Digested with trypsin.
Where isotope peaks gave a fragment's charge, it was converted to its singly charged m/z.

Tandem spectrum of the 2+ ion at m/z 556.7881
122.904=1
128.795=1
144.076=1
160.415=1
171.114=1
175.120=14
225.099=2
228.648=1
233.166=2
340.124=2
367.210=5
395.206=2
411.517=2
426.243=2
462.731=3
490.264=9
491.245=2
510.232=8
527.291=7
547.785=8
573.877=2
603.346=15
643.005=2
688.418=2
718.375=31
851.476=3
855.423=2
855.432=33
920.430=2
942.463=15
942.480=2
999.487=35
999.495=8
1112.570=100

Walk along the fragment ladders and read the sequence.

The precursor at m/z 556.7881 with charge 2+ has a neutral mass of 1111.562 Da.

y ladder, read from the C-terminal end, beginning with water plus a proton (19.018):
y1 175.120: +156.102 = R
y ion 490.264: +315.144 = an unassigned stretch
y ion 603.346: +113.082 = L/I
y ion 718.375: +115.029 = D
y ion 855.432: +137.057 = H
y ion 942.463: +87.031 = S
y ion 999.487: +57.024 = G
Mass difference, last y ion to MH+: 113.08 = L/I

b ions: N-terminus first, starting mass one proton (1.007):
b2 171.114: +170.107 = possibly A + V, or G + L/I
b4 395.206: +224.092 = possibly H + S
b5 510.232: +115.026 = D

These singly charged ions give only part of the sequence: LGSHDL[gap 315.144]R. Each L may be isoleucine.

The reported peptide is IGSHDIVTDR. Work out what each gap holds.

VTD weighs 315.143, for the gap of 315.144.
The whole peptide comes to 1111.562 Da, against 1111.562 measured.

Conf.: secure, 99%
Peak identities:
171.114  b_2
175.120  y_1
225.099  internal-SH
340.124  internal-SHD
367.210  a_4
395.206  b_4
462.731  y_8-H2O++
490.264  y_4
491.245  y_9-H2O++
510.232  b_5
547.785  p-H2O++
603.346  y_5
718.375  y_6
855.432  y_7
942.463  y_8
999.487  y_9
1112.570  p